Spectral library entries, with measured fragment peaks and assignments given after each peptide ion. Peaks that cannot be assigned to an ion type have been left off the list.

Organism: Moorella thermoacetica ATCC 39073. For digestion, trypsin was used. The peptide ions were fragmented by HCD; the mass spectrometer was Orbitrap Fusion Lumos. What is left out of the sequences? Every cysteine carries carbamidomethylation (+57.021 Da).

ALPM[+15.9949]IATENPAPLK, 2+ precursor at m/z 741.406
129.103:13 y1-H2O
130.087:7 y1-NH3
147.113:12 y1
157.134:16 a2
183.150:5 internal-LP-CO
185.128:6 b2
211.145:4 internal-LP
217.101:4 internal-PM[+15.9949]-CO
245.096:59 internal-PM[+15.9949]
260.198:4 y2
357.250:51 y3
358.179:18 internal-LPM[+15.9949]
428.289:4 y4
429.216:14 b4
525.341:18 y5
530.266:4 internal-PM[+15.9949]IAT
600.818:4 y11^2
617.346:29 y12-CH4SO^2
639.382:15 y6
649.346:100 y12^2
659.308:4 internal-PM[+15.9949]IATE
768.423:12 y7
869.474:32 y8
940.510:55 y9
1053.594:58 y10
1136.633:10 y11-CH4SO
1200.623:9 y11
1297.669:12 y12
Estimated confidence: 0.99

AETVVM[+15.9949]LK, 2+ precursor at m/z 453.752
147.113:19 y1
173.092:100 a2
201.087:59 b2
407.231:37 y3
442.304:40 y4-CH4SO
506.301:94 y4
541.372:21 y5-CH4SO
605.372:34 y5
642.420:67 y6-CH4SO
706.418:62 y6
Estimated confidence: 0.99

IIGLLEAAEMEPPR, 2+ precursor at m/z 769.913
143.118:6 internal-IG-CO
158.092:7 y1-NH3
171.113:6 internal-IG
175.119:33 y1
199.181:62 a2
227.175:31 b2
243.134:12 internal-LE
284.197:91 b3
351.213:6 y3-H2O
352.199:25 y3-NH3
369.225:89 y3
369.286:28 a4
397.282:21 b4
413.239:7 internal-GLLE
498.268:7 y4
629.308:23 y5
758.351:23 y6
829.386:46 y7
900.425:68 y8
1011.452:12 y9-H2O
1029.468:100 y9
1142.552:90 y10
1255.640:9 y11
1312.658:87 y12
Estimated confidence: 0.90